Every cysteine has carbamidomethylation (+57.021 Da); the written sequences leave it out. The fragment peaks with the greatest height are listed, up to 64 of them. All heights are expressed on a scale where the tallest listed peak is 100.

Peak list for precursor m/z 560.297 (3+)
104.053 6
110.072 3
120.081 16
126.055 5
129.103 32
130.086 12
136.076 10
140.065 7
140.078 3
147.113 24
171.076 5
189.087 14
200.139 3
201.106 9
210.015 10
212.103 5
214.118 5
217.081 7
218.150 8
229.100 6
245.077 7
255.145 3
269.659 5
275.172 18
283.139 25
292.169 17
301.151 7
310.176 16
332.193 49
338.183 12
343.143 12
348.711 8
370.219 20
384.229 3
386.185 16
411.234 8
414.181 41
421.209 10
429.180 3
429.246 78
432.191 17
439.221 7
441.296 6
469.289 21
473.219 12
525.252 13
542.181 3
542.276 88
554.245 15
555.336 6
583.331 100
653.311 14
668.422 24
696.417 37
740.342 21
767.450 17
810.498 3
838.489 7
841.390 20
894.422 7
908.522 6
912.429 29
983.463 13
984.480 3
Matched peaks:
y1: 147.113
y2: 310.176
y3: 439.221
y4: 554.245
y5: 653.311
y6: 740.342
y7: 841.390
y8: 912.429
y9: 983.463
b3: 370.219
b4: 469.289
b5: 583.331
b5++: 292.169
b6: 696.417
b6++: 348.711
b7: 767.450
b7++: 384.229
b8: 838.489
y1-H2O: 129.103
y1-NH3: 130.086
y3-H2O: 421.209
y8-H2O: 894.422
b2-NH3++: 120.081
b8-NH3++: 411.234
a4: 441.296
a5: 555.336
a6: 668.422
a8: 810.498
TS-H2O internal: 171.076
TS internal: 189.087
VN internal: 214.118
DE-CO internal: 217.081
DE internal: 245.077
Y immonium: 136.076
Top hit: RVNVNIAATSVDEYK - secure, 99%
PTMs: none
Elemental formula: C72H119N21O25
Monoisotopic mass: 1677.8686 Da
Matched intensity: 54%
Bonds covered: 12 of 14
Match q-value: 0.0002
Protein: Thiamine biosynthesis protein ThiH (thiH, Q185U4)
Species: Clostridioides difficile
Precursor neutral mass: 1677.869 Da

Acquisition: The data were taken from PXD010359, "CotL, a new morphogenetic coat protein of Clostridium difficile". Species of origin: Clostridioides difficile 630. Sample conditions: strain: 630; material: spores; extract: total spore proteins, urea 8 M. The protease here was trypsin. The measurements used Q Exactive HF as the mass spectrometer and HCD for fragmentation.